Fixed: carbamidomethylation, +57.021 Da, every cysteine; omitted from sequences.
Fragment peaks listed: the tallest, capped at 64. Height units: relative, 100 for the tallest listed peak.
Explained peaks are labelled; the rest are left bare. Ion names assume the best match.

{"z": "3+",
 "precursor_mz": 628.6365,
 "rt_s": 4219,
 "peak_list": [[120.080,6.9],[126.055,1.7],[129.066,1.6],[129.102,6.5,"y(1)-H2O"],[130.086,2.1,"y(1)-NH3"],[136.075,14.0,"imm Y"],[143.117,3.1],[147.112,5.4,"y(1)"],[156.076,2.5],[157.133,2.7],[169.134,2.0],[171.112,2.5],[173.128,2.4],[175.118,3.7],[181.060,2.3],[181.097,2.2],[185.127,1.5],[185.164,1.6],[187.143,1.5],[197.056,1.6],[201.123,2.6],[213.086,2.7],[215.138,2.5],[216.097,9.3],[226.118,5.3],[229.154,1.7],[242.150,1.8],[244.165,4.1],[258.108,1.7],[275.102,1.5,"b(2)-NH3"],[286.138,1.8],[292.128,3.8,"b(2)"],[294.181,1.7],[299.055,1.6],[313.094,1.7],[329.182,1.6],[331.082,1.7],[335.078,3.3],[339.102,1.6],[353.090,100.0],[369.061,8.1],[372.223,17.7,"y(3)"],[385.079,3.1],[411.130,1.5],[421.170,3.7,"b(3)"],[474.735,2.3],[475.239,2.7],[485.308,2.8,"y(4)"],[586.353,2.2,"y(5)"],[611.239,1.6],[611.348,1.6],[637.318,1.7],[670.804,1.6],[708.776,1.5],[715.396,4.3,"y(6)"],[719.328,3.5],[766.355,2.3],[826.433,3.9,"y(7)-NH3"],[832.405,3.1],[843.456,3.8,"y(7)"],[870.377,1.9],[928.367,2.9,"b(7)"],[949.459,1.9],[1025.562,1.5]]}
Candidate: YQEYTNELQETLPQK - 0.99
Matched intensity: 25%; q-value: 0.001; Neutral mass: 1882.888 Da; Order taken from the database: Y1-Q2, Y4-E7, P13-Q14

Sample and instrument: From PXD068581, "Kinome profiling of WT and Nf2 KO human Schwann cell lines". Source species: Homo sapiens. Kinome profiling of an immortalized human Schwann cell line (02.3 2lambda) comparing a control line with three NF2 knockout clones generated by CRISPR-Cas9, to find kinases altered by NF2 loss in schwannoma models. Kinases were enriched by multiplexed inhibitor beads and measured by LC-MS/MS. Cell lysates (1 mg protein) enriched on multiplexed kinase inhibitor beads (MIB), eluted, reduced, alkylated, trypsin digested, desalted; nanoLC C18 120-min gradient, Orbitrap data-dependent HCD MS/MS. Digestion was done with trypsin. MS instrument: Q Exactive HF | fragmentation: HCD.